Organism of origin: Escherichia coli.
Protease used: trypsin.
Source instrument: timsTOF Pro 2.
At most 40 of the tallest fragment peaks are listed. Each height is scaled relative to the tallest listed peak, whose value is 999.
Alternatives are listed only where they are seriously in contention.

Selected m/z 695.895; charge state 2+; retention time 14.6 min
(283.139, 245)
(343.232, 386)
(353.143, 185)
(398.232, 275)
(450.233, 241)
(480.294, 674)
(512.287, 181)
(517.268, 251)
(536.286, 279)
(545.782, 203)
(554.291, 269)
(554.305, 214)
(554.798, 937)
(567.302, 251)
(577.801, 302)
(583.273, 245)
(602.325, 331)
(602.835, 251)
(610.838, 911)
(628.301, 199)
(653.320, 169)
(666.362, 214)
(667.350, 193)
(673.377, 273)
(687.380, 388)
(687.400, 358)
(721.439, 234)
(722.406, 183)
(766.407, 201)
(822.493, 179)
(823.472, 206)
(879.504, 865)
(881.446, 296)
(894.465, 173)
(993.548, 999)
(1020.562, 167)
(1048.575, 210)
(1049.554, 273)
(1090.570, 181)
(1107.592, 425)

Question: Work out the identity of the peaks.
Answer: 993.55 (y9), 610.84 (y11++), 879.50 (y8), 480.29 (y4), 1107.59 (y10), 687.38 (prec-NH3++), 343.23 (y3), 602.33 (y11-NH3++), 398.23 (b4), 721.44 (y6), 554.31 (y10++), 545.78 (y10-NH3++), 766.41 (b8-NH3), 512.29 (b5), 1090.57 (y10-NH3), 822.49 (y7), 894.47 (b9-NH3), 653.32 (b7-NH3)

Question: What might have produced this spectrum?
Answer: {"VALNNGTLQHPVK": "firm"}

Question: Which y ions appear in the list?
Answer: y3, y4, y6, y7, y8, y9, y10 and y11.